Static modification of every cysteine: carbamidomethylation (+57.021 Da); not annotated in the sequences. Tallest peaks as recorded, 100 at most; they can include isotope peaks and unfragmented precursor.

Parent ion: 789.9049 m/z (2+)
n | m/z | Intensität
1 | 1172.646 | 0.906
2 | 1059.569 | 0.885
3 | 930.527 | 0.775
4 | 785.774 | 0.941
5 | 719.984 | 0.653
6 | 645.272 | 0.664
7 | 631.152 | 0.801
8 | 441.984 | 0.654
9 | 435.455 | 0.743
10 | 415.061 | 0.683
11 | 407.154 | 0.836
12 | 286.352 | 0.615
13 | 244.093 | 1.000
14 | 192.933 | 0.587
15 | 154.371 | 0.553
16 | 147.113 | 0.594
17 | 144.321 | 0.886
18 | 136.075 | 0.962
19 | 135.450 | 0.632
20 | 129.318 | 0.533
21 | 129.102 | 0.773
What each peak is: 147.113 y1 +K, 930.527 y9, 1059.569 y10 +E, 1172.646 y11 +L, 244.093 b2 +NE, 407.154 b3 +Y, 129.102 y1-H2O, 136.075 Y immonium
Assignment: NEYLEELTGQAIAK - good
Modified residues: none
Monoisotopic mass: 1577.7937 Da
Explained intensity: 43%
From protein: RNA helicase (DHX58, A0A671XPU7)
Location: 526-539
Protein's organism: Sparus aurata

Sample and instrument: Source species: Sparus aurata. The sample: material: skin mucus; treatment: hypoxia. Protein digestion was performed with trypsin. MS used: Q Exactive.